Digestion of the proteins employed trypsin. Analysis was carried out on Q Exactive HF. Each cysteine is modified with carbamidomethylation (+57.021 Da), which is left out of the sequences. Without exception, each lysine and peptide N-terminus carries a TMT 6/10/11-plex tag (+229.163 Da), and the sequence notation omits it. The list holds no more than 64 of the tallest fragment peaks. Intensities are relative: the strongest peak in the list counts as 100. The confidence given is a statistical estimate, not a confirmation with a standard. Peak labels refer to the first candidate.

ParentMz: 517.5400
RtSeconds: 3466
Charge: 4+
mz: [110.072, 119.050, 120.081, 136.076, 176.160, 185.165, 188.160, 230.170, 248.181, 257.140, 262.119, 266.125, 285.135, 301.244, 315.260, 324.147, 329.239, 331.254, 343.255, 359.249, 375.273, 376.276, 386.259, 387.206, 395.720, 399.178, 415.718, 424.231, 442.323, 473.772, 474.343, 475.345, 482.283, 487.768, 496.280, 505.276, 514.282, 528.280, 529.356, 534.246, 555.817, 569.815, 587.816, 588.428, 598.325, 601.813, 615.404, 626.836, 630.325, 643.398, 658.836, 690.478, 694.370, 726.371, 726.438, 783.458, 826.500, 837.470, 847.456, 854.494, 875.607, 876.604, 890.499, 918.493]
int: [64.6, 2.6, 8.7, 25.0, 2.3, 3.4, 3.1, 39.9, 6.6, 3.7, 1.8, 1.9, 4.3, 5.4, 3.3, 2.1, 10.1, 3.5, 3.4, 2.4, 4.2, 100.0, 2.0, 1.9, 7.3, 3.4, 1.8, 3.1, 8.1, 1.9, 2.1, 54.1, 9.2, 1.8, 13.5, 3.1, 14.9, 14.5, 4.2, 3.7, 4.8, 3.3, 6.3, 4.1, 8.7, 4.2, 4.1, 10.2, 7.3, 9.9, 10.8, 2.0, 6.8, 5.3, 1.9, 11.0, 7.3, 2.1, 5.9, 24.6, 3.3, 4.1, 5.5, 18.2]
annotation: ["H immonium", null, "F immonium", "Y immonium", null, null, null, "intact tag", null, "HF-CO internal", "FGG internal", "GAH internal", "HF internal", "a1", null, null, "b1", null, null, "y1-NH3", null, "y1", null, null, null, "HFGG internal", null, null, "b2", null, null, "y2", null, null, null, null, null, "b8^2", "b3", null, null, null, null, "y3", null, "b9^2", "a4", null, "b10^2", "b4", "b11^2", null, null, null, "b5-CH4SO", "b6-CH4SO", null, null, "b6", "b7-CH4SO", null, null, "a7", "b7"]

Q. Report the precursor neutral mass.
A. 2066.131 Da, found by subtracting 1.00728 from the m/z and multiplying the difference by 4.

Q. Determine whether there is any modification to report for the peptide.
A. Yes, this peptide has oxidation on M5.

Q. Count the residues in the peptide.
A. Residue count: 15.

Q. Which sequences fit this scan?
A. {"VLSNM(+15.99)GAHFGGYLVK": "90%"}

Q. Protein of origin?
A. Troponin T, slow skeletal muscle (Tnnt1, O88346), residues 153 to 167.